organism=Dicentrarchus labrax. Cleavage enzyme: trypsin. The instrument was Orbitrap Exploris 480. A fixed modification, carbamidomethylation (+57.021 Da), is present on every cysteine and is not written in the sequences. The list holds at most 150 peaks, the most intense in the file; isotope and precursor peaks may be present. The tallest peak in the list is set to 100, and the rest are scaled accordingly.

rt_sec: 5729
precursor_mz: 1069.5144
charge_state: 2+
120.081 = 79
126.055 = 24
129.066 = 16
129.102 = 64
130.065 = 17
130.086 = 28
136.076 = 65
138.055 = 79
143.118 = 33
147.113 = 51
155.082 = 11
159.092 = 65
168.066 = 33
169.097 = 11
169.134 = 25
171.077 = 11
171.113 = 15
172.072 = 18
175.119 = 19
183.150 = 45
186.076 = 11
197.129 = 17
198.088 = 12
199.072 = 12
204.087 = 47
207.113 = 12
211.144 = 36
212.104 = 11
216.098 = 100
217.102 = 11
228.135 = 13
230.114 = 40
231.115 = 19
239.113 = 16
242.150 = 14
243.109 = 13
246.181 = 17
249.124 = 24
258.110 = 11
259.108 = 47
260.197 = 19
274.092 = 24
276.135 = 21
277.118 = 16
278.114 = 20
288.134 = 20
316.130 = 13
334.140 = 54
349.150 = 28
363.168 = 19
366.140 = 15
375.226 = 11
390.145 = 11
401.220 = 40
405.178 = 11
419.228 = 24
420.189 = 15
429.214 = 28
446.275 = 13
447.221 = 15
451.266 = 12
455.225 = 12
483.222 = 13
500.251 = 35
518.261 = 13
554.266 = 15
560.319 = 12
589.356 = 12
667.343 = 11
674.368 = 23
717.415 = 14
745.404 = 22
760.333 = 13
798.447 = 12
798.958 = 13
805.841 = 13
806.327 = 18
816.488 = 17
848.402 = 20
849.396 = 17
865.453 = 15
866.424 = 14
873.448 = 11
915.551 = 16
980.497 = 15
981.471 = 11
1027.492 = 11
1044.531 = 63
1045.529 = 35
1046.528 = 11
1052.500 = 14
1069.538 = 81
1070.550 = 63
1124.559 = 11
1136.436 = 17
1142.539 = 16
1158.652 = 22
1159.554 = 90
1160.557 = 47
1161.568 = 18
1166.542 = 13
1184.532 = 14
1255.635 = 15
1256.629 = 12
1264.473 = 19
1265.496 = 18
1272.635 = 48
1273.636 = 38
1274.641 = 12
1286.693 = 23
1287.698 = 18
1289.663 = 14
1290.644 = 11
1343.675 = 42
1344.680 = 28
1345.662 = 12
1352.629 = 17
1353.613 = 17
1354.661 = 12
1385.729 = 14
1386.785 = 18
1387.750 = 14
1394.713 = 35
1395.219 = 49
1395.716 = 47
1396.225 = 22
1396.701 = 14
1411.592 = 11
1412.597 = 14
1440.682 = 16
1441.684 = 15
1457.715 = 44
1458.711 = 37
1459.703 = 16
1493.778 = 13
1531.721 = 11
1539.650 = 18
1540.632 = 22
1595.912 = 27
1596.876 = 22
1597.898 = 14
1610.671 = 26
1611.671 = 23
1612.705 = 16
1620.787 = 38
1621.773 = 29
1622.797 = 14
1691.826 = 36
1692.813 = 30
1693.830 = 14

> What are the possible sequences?
EFGIAYNAIDGNQANNWIK
Estimated confidence: almost certain

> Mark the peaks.
120.08 imm(F), 129.10 y1-H2O, 130.09 y1-NH3, 136.08 imm(Y), 147.11 y1, 159.09 imm(W), 242.15 internal GIA, 249.12 a2, 259.11 b2-H2O, 260.20 y2, 277.12 b2, 316.13 b3-H2O, 334.14 b3, 349.15 internal AYN, 419.23 a4, 420.19 internal AYNA, 429.21 b4-H2O, 446.28 y3, 447.22 b4, 500.25 b5-H2O, 518.26 b5, 560.32 y4, 674.37 y5, 745.40 y6, 848.40 b8-H2O, 873.45 y7, 1027.49 y9-NH3, 1044.53 y9, 1045.53 y9+i, 1046.53 y9+2i, 1142.54 y10-NH3, 1159.55 y10, 1160.56 y10+i, 1161.57 y10+2i, 1272.64 y11, 1273.64 y11+i, 1274.64 y11+2i, 1343.68 y12, 1344.68 y12+i, 1440.68 y13-NH3, 1441.68 y13-NH3+i, 1457.72 y13, 1458.71 y13+i, 1459.70 y13+2i, 1620.79 y14, 1691.83 y15

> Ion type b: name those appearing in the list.
b2, b3, b4 and b5.